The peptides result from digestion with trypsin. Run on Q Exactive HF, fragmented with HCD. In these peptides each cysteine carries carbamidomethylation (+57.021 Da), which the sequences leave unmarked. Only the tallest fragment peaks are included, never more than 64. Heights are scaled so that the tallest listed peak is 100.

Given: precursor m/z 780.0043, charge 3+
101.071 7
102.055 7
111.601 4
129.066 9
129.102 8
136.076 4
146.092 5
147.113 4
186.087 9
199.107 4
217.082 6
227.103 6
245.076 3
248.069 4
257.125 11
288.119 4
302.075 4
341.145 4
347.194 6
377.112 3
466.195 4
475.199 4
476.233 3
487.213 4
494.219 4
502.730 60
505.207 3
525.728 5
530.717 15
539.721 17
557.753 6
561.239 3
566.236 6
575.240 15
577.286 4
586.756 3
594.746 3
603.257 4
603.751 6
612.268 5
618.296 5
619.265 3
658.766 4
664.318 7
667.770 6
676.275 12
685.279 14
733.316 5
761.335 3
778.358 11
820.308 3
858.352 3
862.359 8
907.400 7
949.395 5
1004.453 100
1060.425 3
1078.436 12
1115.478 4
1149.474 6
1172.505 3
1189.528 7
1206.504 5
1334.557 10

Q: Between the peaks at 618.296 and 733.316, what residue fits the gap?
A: The gap equals 115.020 and corresponds to aspartate (D), which has a residue mass of 115.027.

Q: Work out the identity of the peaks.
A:
  1004.45 y9
  502.73 y9^2
  539.72 b9^2
  575.24 b10^2
  530.72 b9-18^2
  1078.44 b9
  778.36 y7
  257.13 int. AGQ
  1334.56 b12
  129.07 int. AG
  186.09 int. GQ
  129.10 y1-18
  862.36 b7
  907.40 y8
  1189.53 y11
  101.07 Imm-Q
  664.32 y6
  102.06 Imm-E
  603.75 b11^2
  566.24 b10-18^2
  347.19 y3
  557.75 y10-18^2
  217.08 int. SE
  227.10 int. PE
  1149.47 b10
  618.30 b5
  733.32 b6
  1206.50 b11
  949.40 b8
  288.12 int. SEA
  577.29 y5
  147.11 y1
  658.77 b12-18^2
  1115.48 y10-17
  466.20 b8-18^2
  341.15 int. PEN
  248.07 b2
  199.11 int. PE-28
  475.20 b8^2
  494.22 y9-17^2
  761.34 y7-17
  586.76 y11-17^2
  476.23 y4
  505.21 b4
  377.11 b3
  594.75 b11-18^2
  1172.51 y11-17
  245.08 int. DE
  1060.43 b9-18

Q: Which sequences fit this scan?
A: CSEKIDESEAGQPENSTEAEK
Conf.: 0.99

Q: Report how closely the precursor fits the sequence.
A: The m/z calculates to 780.0044, so the error is -0.2 ppm.